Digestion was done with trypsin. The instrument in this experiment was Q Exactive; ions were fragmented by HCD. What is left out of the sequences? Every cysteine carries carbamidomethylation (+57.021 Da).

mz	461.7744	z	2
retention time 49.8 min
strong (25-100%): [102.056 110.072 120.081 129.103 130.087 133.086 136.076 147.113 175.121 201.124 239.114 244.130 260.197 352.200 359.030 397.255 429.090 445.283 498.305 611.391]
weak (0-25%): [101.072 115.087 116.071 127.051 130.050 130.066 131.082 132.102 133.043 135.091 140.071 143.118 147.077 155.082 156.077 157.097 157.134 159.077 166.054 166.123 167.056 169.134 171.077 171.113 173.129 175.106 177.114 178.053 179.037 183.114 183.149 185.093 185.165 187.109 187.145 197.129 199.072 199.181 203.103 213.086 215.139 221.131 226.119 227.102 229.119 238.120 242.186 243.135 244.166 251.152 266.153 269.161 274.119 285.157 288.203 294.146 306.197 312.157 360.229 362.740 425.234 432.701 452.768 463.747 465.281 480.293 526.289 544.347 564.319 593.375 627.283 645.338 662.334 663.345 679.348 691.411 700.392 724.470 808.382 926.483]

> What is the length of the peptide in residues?
8 residues long.

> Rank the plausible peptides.
* [Gln->pyro-Glu]-QSLLTHLK 0.99

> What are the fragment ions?
147.113 -> y1; 260.197 -> y2; 397.255 -> y3; 498.305 -> y4; 611.391 -> y5; 306.197 -> y5(2+); 724.470 -> y6; 362.740 -> y6(2+); 199.072 -> b2; 312.157 -> b3; 425.234 -> b4; 526.289 -> b5; 663.345 -> b6; 129.103 -> y1-H2O; 130.087 -> y1-NH3; 242.186 -> y2-H2O; 480.293 -> y4-H2O; 593.375 -> y5-H2O; 294.146 -> b3-H2O; 645.338 -> b6-H2O; 171.077 -> a2; 452.768 -> p-H2O(2+); 352.200 -> int. LTH; 465.281 -> int. LLTH; 101.072 -> immonium Q; 110.072 -> immonium H

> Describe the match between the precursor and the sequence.
Theory gives m/z 461.7715; the error is then +6.4 ppm.

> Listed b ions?
b2, b3, b4, b5 and b6.

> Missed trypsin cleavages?
Zero missed sites.